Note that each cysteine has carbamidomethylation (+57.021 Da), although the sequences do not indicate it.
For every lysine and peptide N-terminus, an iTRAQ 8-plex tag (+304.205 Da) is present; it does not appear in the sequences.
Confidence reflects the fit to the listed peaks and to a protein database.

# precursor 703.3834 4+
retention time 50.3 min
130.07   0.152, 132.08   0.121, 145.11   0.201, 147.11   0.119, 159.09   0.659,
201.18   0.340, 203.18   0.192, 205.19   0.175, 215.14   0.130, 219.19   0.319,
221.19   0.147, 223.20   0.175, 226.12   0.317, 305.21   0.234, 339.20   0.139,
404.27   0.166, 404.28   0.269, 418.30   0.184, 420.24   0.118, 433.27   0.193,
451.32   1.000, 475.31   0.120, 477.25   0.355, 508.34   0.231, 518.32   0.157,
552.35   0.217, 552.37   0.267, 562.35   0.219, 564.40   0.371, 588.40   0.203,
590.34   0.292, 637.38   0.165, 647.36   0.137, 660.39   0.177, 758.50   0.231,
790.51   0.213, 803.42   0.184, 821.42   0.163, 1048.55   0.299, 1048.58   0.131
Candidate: VNESSLNWPQLENIGNFIK
How sure: good
Calculated mass: 2809.5224 Da; Precursor error: -6.4 ppm; Explained intensity: 38%; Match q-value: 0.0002; Source protein: Calponin (CNN3, A0ABI7Y7Y3); Residues: 136-154; Protein's organism: Felis catus; Order not shown by the fragments: L6-N7, W8-F17
Identified fragments: imm. W 159.09 | cleaved tag 305.21 | int. PQL 339.20 | b(1) 404.28 | y(1) 451.32 | b(2) 518.32 | y(2) 564.40 | b(3) 647.36 | b(5)-18 803.42 | b(5) 821.42 | b(7) 1048.55

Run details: Sample species: Felis catus. The sample: time: 7 days post-infection. Proteolysis was carried out with trypsin. Instrument: TripleTOF 5600.